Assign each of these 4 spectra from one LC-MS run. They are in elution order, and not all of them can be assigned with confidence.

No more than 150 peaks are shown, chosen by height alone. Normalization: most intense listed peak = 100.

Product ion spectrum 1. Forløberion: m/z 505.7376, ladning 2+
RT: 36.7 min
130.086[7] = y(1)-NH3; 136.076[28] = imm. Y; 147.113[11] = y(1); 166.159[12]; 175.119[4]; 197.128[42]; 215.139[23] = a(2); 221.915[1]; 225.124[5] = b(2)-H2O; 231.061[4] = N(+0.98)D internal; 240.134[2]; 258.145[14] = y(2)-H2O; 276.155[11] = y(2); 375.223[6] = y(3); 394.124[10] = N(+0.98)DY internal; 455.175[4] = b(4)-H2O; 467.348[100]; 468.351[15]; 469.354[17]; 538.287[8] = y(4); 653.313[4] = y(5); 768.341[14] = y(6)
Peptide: Q(+0.98)IN(+0.98)DYVEK
Chance of being right: 0.98
Formula: C44H67N9O18
Precursor mass error: +0.2 ppm
Backbone bonds with an ion: 6 of 7
Protein's organism: Homo sapiens

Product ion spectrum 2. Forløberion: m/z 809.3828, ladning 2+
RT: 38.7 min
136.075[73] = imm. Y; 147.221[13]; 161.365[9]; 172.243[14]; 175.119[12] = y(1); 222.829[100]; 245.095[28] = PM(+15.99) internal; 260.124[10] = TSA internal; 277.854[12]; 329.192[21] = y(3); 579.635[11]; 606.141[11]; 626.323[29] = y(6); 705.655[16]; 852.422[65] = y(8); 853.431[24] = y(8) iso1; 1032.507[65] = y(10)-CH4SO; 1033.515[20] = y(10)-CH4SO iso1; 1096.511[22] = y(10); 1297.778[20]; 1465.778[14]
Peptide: YVTSAPM(+15.99)PEPQ(+0.98)APGR
Chance of being right: 0.65
Other candidates: YVTSAP(+15.99)MPEPQ(+0.98)APGR (0.25)
The fragments leave the site open.

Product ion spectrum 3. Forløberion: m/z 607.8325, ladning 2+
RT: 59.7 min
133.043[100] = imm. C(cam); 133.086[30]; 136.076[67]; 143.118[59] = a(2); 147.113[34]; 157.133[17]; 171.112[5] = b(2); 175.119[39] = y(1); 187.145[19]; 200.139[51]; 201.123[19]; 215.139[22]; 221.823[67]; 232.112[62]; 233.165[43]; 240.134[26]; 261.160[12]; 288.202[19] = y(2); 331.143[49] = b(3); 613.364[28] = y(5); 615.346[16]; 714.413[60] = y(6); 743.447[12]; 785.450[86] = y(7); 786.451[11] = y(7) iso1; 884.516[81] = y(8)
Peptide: GLC(+57.02)VATPVQ(+0.98)LR
Chance of being right: 0.95
Formula: C52H91N15O16S
Precursor mass error: +1.3 ppm
Backbone bonds with an ion: 7 of 10

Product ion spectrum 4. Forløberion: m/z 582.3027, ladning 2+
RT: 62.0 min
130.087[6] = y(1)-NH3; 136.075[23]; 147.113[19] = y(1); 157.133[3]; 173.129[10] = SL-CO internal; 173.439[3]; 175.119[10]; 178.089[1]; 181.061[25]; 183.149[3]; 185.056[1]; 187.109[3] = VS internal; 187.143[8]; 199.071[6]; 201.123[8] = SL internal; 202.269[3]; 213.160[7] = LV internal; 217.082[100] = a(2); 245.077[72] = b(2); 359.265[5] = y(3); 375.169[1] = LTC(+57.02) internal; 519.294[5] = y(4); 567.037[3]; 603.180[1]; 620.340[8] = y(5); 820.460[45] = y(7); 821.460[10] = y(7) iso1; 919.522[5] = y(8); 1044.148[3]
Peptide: N(+0.98)Q(+0.98)VSLTC(+57.02)LVK
Chance of being right: 0.99
Formula: C49H86N12O18S
Precursor mass error: +0.4 ppm
Backbone bonds with an ion: 6 of 9

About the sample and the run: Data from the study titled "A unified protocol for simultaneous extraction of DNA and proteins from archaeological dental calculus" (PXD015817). The sample is from Homo sapiens. Sample details: material: archaeological dental calculus. Digestion was done with trypsin. Spectrometer: Q Exactive.